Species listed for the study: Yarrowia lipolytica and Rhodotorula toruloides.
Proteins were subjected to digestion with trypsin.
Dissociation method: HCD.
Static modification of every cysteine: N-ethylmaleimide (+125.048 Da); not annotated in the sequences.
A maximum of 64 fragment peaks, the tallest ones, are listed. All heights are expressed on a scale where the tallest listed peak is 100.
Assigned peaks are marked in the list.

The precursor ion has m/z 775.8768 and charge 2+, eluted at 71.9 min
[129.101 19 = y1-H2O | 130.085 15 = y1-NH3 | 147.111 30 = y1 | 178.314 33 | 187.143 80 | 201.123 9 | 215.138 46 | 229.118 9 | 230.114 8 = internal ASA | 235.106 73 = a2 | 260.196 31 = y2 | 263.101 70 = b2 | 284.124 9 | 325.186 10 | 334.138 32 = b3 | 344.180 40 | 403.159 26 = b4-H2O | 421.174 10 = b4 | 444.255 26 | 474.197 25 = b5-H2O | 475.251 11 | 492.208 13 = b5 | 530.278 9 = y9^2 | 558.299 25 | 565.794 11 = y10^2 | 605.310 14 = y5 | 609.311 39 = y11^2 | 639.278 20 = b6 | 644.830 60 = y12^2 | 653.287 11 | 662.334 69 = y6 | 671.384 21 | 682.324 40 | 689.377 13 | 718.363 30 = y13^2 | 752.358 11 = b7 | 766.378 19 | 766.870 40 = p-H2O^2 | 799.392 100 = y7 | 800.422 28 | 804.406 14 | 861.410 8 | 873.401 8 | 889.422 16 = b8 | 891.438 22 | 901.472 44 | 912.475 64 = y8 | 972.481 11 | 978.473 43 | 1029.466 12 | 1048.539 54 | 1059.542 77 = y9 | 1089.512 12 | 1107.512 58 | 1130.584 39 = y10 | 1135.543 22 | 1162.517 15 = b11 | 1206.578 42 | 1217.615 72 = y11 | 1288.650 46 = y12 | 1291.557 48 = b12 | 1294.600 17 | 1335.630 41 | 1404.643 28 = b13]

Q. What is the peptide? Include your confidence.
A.
#1 DFASAFLHGSEELK | secure

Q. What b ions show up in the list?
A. b2, b3, b4, b5, b6, b7, b8, b11, b12 and b13.

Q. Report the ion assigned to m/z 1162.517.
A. The signal at m/z 1162.517 is annotated b11: the first 11 residues (DFASAFLHGSE), charge 1+.

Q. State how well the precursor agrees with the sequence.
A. Taking 775.8779 as the calculated m/z, the error equals -1.4 ppm.

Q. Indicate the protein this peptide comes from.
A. RHTO0S30e00826g1_1 (RHTO0S_30e00826g, A0A061BIA6, Rhodotorula toruloides), residues 56 to 69 (not unique: other genes encoding it, 3).